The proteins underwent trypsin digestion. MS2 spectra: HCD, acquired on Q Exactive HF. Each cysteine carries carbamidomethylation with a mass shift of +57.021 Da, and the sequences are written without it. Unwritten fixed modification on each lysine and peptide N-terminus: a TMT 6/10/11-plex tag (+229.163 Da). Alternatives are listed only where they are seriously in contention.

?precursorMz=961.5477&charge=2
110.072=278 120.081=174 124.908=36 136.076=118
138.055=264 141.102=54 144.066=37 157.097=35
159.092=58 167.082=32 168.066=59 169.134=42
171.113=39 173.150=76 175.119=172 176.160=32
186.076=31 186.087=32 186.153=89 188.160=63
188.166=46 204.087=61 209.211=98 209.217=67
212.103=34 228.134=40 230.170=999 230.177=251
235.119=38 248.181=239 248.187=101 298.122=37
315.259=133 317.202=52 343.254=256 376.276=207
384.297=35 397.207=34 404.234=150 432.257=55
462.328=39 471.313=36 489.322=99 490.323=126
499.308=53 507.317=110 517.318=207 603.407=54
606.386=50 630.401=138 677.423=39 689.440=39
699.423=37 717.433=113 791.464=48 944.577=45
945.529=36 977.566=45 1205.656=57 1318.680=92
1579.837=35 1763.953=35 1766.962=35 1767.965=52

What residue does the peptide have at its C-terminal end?
K (lysine).

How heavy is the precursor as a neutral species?
Take the m/z, subtract 1.00728, multiply what remains by 2, and you get 1921.081 Da.

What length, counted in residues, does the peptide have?
It has 14 residues.

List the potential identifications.
SSLLSPMSVNAVMK
Match probability: 99%

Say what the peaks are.
230.17	cleaved tag
317.20	b1
376.28	y1
404.23	b2
489.32	a3
499.31	b3-H2O
507.32	y2
517.32	b3
606.39	y3
630.40	b4
677.42	y4
689.44	a5
699.42	b5-H2O
717.43	b5
791.46	y5
945.53	b7
977.57	y7
1205.66	y9

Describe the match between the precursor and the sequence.
A theoretical m/z of 961.5464 puts the error at +1.4 ppm.

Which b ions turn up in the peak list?
b1, b2, b3, b4, b5 and b7.